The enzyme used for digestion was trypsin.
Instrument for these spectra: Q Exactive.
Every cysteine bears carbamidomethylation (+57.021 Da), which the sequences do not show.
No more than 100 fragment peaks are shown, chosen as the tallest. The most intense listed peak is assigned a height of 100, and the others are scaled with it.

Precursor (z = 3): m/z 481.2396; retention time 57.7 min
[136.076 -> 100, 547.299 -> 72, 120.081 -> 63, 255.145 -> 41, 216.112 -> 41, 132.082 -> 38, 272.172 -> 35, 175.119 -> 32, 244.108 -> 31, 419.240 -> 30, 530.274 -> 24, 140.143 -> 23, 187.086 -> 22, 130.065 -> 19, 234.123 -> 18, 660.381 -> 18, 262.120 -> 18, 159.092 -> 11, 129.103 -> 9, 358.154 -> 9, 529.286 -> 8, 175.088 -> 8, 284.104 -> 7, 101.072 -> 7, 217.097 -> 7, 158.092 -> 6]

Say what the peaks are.
y1 +R at 175.12, y2 +P at 272.17, y3 +F at 419.24, y4 +Q at 547.30, y5 +L at 660.38, b2 +GW at 244.11, b3 +N at 358.15, y1-NH3 at 158.09, y2-NH3 at 255.15, y4-H2O at 529.29, y4-NH3 at 530.27, a2 at 216.11, int NF-CO at 234.12, int NF at 262.12, Imm-Q at 101.07, Imm-F at 120.08, Imm-Y at 136.08, Imm-W at 159.09

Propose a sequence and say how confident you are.
GWNFNYLQFPR - very high

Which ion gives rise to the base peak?
The signal at m/z 136.076 is annotated Imm-Y: the immonium ion of tyrosine.

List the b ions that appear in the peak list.
b2 and b3.

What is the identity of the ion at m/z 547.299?
The m/z 547.299 peak is y4, meaning the last 4 residues (QFPR), charge 1+.

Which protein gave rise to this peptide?
Sphingosine-1-phosphate lyase 1 (Sgpl1, Q8R0X7), residues 471 to 481.